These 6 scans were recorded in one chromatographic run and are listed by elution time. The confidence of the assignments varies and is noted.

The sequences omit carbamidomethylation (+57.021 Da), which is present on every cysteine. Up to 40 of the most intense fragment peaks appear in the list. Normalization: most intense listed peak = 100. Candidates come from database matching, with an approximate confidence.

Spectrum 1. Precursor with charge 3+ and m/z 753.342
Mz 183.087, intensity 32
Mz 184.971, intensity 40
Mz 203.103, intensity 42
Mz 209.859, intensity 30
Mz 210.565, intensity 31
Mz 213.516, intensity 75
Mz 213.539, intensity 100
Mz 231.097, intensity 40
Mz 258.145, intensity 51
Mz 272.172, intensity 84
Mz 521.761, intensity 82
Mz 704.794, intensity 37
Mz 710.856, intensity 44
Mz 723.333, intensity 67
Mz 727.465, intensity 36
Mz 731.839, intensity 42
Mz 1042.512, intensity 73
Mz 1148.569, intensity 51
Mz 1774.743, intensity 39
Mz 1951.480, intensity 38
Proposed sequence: TEVQTDDAEPEPTESK(+42.01)GEPR as its M+1 isotope [60%]
Interpreted peaks: 203.103 (a_2), 231.097 (b_2), 272.172 (y_2), 521.761 (y_9 2+), 1042.512 (y_9)

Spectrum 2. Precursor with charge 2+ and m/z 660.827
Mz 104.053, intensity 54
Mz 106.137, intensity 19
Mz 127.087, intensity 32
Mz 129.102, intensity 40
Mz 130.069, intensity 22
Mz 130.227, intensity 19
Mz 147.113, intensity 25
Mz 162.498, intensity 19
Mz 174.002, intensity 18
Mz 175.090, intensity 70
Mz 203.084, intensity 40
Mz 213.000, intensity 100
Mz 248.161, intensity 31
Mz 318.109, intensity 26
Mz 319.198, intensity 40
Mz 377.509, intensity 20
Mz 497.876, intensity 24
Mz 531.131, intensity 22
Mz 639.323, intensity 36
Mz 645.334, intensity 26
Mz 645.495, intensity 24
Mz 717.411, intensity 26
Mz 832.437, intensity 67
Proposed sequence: MADK(+42.01)DGDLIATK as its M+1 isotope [90%]
Modifications: acetylation on K4
Theoretical neutral mass: 1318.6439 Da
Interpreted peaks: 104.053 (immonium M), 129.102 (y_1-H2O), 147.113 (y_1), 175.090 (a_2), 203.084 (b_2), 248.161 (y_2), 318.109 (b_3), 319.198 (y_3), 717.411 (y_7), 832.437 (y_8)

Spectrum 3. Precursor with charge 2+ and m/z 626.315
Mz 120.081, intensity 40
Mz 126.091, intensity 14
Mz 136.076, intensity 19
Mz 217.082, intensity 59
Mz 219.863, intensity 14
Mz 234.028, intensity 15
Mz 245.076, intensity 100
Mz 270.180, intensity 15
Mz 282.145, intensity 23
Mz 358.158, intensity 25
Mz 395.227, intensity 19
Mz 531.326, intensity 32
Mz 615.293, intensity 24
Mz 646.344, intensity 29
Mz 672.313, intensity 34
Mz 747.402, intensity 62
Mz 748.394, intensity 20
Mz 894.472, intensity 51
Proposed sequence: DELFTDTK(+56.03)AR [90%]
Modifications: propionylation on K8
Theoretical neutral mass: 1250.6143 Da
Interpreted peaks: 120.081 (immonium F), 217.082 (a_2), 245.076 (b_2), 358.158 (b_3), 531.326 (y_4), 646.344 (y_5), 747.402 (y_6), 894.472 (y_7)

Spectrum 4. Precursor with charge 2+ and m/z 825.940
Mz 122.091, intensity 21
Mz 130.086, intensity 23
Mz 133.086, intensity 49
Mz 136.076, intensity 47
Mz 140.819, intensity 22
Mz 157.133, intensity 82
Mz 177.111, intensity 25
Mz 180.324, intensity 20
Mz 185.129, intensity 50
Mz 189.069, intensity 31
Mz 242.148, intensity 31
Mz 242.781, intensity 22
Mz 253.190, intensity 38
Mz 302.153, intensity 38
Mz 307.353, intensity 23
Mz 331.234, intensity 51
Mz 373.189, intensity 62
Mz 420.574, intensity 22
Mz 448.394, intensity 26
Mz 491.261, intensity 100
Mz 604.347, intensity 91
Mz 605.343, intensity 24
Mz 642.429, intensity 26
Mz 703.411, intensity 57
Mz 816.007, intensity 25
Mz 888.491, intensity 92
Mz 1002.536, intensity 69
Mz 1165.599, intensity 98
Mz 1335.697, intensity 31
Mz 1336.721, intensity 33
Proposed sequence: ALMGLYNGQVLCK(+56.03)K [85%]
Modifications: propionylation on K13
Theoretical neutral mass: 1649.8633 Da
Interpreted peaks: 130.086 (y_1-NH3), 136.076 (immonium Y), 157.133 (a_2), 185.129 (b_2), 189.069 (MG internal), 302.153 (LMG internal), 331.234 (y_2), 373.189 (b_4), 491.261 (y_3), 604.347 (y_4), 703.411 (y_5), 888.491 (y_7), 1002.536 (y_8), 1165.599 (y_9), 1335.697 (y_11)

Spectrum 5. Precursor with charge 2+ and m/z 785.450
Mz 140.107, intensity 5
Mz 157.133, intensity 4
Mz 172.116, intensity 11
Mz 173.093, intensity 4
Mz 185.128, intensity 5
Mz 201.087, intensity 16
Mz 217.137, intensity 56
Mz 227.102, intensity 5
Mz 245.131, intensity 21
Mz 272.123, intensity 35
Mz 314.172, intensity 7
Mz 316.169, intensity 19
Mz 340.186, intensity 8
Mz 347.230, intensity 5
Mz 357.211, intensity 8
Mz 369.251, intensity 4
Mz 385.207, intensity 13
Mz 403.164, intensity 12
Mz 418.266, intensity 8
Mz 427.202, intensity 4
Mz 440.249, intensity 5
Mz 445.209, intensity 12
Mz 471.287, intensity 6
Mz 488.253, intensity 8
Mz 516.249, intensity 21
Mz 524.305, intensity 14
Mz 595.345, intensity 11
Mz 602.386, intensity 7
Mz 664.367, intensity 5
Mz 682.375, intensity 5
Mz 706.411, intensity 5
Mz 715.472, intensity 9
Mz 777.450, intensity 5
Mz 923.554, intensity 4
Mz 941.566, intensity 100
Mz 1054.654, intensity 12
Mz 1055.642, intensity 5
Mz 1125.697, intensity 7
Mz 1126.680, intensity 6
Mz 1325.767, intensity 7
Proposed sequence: MIAEAIPELK(+56.03)ASIK [90%]
Modifications: propionylation on K10
Theoretical neutral mass: 1568.8848 Da
Interpreted peaks: 157.133 (IA-CO internal), 173.093 (AE-CO internal), 185.128 (IA internal), 201.087 (AE internal), 217.137 (a_2), 227.102 (PE internal), 245.131 (b_2), 272.123 (AEA internal), 314.172 (IAE internal), 316.169 (b_3), 340.186 (IPE internal), 347.230 (y_3), 369.251 (LK(+56.03)A internal), 385.207 (IAEA internal), 418.266 (y_4), 427.202 (b_4-H2O), 445.209 (b_4), 471.287 (y_8 2+), 488.253 (a_5), 516.249 (b_5), 524.305 (PELK(+56.03) internal), 595.345 (PELK(+56.03)A internal), 602.386 (y_5), 682.375 (PELK(+56.03)AS internal), 715.472 (y_6), 923.554 (y_8-H2O), 941.566 (y_8), 1054.654 (y_9), 1125.697 (y_10), 1325.767 (y_12)

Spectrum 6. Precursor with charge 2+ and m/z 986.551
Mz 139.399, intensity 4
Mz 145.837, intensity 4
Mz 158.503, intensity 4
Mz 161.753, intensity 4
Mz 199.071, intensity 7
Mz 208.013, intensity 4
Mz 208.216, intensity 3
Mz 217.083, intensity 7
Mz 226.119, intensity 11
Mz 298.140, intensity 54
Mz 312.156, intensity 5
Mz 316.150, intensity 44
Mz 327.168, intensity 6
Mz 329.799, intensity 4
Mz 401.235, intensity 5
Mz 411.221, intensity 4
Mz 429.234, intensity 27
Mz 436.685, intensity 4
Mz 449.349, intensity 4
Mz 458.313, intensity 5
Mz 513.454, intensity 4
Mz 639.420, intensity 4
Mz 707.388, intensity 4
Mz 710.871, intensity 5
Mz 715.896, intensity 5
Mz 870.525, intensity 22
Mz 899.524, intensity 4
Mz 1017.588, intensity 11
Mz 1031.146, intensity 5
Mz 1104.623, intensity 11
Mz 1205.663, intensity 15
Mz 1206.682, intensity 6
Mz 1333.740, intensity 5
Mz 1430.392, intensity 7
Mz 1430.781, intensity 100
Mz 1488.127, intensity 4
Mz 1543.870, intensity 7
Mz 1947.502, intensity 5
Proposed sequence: DTVLLPQTSFPMK(+56.03)LLGR [90%]
Modifications: propionylation on K13
Theoretical neutral mass: 1971.0863 Da
Interpreted peaks: 199.071 (b_2-H2O), 217.083 (b_2), 226.119 (PQ internal), 298.140 (b_3-H2O), 316.150 (b_3), 327.168 (PQT internal), 411.221 (b_4-H2O), 429.234 (b_4), 458.313 (y_4), 707.388 (y_12-NH3 2+), 715.896 (y_12 2+), 870.525 (y_7), 1017.588 (y_8), 1104.623 (y_9), 1205.663 (y_10), 1333.740 (y_11), 1430.781 (y_12), 1543.870 (y_13)

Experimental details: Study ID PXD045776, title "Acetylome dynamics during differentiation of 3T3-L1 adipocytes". Taxon: Mus musculus. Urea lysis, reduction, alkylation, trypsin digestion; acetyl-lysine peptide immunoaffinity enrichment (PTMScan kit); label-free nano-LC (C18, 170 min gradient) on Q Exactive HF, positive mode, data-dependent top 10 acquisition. Digestion of the proteins employed trypsin. The mass spectrometer was Q Exactive HF.